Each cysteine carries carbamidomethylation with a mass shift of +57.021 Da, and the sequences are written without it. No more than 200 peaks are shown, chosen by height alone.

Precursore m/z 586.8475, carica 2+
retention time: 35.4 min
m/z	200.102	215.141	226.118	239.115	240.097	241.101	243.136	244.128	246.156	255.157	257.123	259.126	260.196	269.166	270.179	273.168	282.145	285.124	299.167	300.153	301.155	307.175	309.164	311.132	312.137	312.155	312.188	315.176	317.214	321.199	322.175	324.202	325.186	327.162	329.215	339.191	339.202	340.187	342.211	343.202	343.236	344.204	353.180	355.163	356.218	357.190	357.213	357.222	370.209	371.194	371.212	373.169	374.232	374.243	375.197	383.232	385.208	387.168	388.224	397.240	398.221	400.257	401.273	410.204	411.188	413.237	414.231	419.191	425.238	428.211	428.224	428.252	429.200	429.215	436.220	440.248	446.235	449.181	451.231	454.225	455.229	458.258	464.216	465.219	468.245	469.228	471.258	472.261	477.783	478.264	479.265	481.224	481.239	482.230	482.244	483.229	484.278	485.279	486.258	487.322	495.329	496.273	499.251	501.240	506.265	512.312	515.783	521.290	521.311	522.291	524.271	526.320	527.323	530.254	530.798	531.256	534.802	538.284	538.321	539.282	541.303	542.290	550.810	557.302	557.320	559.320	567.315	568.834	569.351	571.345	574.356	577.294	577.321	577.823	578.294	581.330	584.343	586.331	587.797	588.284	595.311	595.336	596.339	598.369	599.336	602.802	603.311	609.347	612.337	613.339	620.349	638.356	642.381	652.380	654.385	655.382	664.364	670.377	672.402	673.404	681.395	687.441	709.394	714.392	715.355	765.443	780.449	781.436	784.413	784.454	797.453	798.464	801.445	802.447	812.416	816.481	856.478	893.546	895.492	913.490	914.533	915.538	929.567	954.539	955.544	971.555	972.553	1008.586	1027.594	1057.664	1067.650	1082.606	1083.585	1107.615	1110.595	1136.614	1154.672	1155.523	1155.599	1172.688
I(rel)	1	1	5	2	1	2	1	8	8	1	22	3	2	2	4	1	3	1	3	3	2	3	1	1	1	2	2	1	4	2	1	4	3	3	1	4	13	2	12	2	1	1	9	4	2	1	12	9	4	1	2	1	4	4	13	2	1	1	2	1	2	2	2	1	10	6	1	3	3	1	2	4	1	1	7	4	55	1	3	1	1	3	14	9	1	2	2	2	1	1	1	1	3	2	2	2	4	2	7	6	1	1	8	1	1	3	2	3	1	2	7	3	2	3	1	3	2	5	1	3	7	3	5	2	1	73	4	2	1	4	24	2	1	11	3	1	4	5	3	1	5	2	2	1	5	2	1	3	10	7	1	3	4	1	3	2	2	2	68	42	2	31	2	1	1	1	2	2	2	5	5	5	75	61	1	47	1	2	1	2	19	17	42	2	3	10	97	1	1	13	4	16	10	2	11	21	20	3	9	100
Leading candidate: DKLELSLGGIK
Assignment confidence: secure
PTMs: none; Chemical formula: C52H93N13O17; Monoisotopic mass: 1171.6812 Da; Mass error: -0.7 ppm; Matched intensity: 25%; Backbone bonds with an ion: 9 of 10; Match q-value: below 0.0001; Protein's organism: Caulobacter vibrioides; Neutral mass: 1171.680 Da; Order not shown by the fragments: I10-K11
Marked peaks:
y2 260.196
y3 317.214
y4 374.243
y5 487.322
y6 574.356
y7 687.441
y8 816.481
y9 929.567
y10 1057.664
b2 244.128
b3 357.213
b4 486.258
b5 599.336
b8 856.478
b9 913.490
y6-NH3 557.320
y8-H2O 798.464
b2-H2O 226.118
b3-H2O 339.202
b3-NH3 340.187
b4-H2O 468.245
b4-NH3 469.228
b5-H2O 581.330
b7-H2O 781.436
b9-H2O 895.492
b10-H2O 1008.586
a3 329.215
a4 458.258
a5 571.345
p 1172.688
LEL internal 356.218

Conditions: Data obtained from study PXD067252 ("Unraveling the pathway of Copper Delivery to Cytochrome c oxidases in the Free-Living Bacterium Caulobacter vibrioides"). Source species: Caulobacter vibrioides NA1000. Recorded for this sample: strain: NA1000; material: whole cells. Proteins were subjected to digestion with trypsin. These spectra were measured on timsTOF Pro.